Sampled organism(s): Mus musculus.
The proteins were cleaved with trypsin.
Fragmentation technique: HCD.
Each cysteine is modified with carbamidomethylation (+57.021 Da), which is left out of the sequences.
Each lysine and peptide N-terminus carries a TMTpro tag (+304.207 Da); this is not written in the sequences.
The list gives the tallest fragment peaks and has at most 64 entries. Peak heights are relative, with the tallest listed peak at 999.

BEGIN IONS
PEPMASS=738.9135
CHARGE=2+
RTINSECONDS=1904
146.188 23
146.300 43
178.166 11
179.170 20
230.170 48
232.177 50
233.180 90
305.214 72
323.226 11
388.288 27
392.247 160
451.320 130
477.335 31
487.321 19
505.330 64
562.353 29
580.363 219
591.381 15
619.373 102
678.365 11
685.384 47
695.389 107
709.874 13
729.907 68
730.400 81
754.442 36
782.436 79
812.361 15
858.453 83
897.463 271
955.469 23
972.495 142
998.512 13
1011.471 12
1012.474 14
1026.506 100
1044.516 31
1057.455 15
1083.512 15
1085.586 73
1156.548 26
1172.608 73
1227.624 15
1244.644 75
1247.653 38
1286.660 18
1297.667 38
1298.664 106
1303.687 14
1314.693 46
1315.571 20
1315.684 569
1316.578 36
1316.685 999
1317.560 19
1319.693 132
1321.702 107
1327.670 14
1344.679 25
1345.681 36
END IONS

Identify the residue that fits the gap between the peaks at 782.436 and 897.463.
Gap: 115.027 | Match: aspartate (D) | Residue mass: 115.027

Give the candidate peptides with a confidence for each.
SINYDEK (0.99)

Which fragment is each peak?
tag ion 305.21 | b1 392.25 | y1 451.32 | a2 477.34 | b2-H2O 487.32 | b2 505.33 | y2-H2O 562.35 | y2 580.36 | a3 591.38 | b3 619.37 | y3-NH3 678.37 | y3 695.39 | precursor-H2O++ 729.91 | precursor-NH3++ 730.40 | a4 754.44 | b4 782.44 | y4 858.45 | b5 897.46 | y5-NH3 955.47 | y5 972.50 | a6 998.51 | b6 1026.51 | y6 1085.59

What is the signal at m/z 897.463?
Peak at m/z 897.463, assigned b5: the first 5 residues (SINYD), charge 1+.

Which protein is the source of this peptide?
E3 ubiquitin-protein ligase UBR4 (Ubr4, A2AN08), residues 3686 to 3692.